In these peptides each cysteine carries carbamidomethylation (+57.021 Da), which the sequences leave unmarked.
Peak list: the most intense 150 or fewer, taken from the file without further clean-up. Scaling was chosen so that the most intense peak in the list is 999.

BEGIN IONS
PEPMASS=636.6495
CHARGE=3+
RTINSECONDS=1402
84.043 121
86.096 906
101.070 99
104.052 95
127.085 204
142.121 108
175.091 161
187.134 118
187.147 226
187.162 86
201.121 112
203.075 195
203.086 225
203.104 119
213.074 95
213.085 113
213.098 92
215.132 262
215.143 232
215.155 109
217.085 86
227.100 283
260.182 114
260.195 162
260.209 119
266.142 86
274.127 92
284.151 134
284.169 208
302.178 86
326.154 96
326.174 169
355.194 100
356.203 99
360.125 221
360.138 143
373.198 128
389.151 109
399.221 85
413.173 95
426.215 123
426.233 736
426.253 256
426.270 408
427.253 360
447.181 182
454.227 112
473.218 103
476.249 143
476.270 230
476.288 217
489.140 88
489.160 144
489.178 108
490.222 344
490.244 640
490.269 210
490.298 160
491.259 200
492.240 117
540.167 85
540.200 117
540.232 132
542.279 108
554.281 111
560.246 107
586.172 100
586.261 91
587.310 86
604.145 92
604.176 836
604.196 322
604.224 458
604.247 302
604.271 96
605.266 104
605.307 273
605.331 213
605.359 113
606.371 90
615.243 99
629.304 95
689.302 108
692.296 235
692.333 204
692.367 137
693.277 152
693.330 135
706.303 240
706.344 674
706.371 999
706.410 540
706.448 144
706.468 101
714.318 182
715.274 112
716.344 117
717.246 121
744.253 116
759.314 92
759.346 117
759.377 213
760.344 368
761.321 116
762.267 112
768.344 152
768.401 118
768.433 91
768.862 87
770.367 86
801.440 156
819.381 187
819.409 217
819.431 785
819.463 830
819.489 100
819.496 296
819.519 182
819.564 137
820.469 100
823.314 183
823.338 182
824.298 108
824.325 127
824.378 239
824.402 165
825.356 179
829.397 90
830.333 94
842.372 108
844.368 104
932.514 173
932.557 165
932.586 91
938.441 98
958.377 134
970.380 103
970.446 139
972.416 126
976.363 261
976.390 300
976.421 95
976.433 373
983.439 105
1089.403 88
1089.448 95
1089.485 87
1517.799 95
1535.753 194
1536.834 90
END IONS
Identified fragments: 260.195: y2 +IK | 476.270: y4 +SE | 605.307: y5 +E | 706.371: y6 +T | 819.431: y7 +L | 932.514: y8 +I | 1535.753: y13 | 768.344: y13++ | 215.143: b2 +IT | 302.178: b3 +S | 373.198: b4 +A | 976.390: b9 | 1089.485: b10 +I | 587.310: y5-H2O | 801.440: y7-H2O | 759.346: y13-H2O++ | 284.169: b3-H2O | 355.194: b4-H2O | 714.318: b7-H2O | 958.377: b9-H2O | 187.147: a2 | 360.125: int PDM[+15.9949] | 489.160: int PDM[+15.9949]E | 604.196: int PDM[+15.9949]ED | 84.043: immonium E-H2O | 86.096: immonium L/I | 104.052: immonium M
Proposed peptides: {"ITSAPDM[+15.9949]EDILTESEIK": "99%"}
Mods: oxidation on M7 | Chemical formula: C80H134N18O33S | Mass error: +9.7 ppm | Matched intensity: 24% | Bond coverage: 9 of 16 | Neutral mass: 1906.927 Da | Order not shown by the fragments: I1-T2, P5-D9, S14-E15, I16-K17
Probably co-isolated: AMADPEVQQIMSDPAM[+15.9949]R, 3+, precursor 635.96. Ions: 203.086: b2 | 389.151: b4 | 490.244: y4 | 605.266: y5 | 615.243: b6 | 692.296: y6 | 823.338: y7 | 842.372: b8

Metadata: Experimental condition: run type: fraction series; organism: Homo sapiens; strain: HEK293T; material: cells; extract: TrypN digest, SCX salt gradient fractionation; fraction: SCX fraction 16. Cleaved with trypsin. The experiment used Orbitrap Fusion Lumos as its mass spectrometer.